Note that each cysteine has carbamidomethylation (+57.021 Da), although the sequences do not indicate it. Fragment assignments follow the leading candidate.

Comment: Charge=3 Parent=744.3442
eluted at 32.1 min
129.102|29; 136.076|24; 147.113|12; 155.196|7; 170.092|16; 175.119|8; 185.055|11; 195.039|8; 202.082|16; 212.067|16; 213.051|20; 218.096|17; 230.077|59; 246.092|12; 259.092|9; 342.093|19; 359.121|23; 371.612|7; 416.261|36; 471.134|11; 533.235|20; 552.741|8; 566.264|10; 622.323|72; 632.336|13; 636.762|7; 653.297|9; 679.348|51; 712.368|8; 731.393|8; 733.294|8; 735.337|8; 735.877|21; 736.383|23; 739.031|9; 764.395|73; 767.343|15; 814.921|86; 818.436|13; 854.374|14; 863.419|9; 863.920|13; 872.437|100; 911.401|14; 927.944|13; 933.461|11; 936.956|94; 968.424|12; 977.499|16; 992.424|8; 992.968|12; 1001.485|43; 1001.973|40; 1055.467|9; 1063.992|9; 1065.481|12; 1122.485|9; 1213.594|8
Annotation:
ion	m/z
y1	175.119
y3	416.261
y5	632.336
y7	818.436
y8	933.461
y11 2+	622.323
y12 2+	679.348
y13 2+	735.877
y14 2+	764.395
y15 2+	814.921
y16 2+	872.437
y17 2+	936.956
y18 2+	1001.485
b2	230.077
b3	359.121
y16-H2O 2+	863.419
y16-NH3 2+	863.920
y17-H2O 2+	927.944
y18-NH3 2+	992.968
b2-H2O	212.067
b2-NH3	213.051
b3-NH3	342.093
b4-NH3	471.134
a2	202.082
internal-EE	259.092
y13 2+ M+1	736.383
Suggested sequence: DNEEDTGLNPGRDSVTN[Deamidated]QIR (confidence 95%)
Modified residues: deamidation on N17; Formula: C88H143N29O39; Theoretical neutral mass: 2230.0098 Da; Precursor mass error: +0.4 ppm; Explained intensity: 68%; Cleavages seen: 13 of 19; Source protein: Receptor-type tyrosine-protein phosphatase zeta (Ptprz1, B9EKR1); Location: 436-455; Organism: Mus musculus; Observed mass: 2230.011 Da

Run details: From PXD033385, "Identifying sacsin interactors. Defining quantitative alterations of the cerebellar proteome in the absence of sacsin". The study covers Homo sapiens and Mus musculus. Sample details: strain: C57BL/6; material: cerebellum; genotype: wild type; extract: whole tissue lysate (8 M urea); method: Orbitrap Exploris 480. The peptides come from proteins digested with trypsin. Fragmentation by HCD.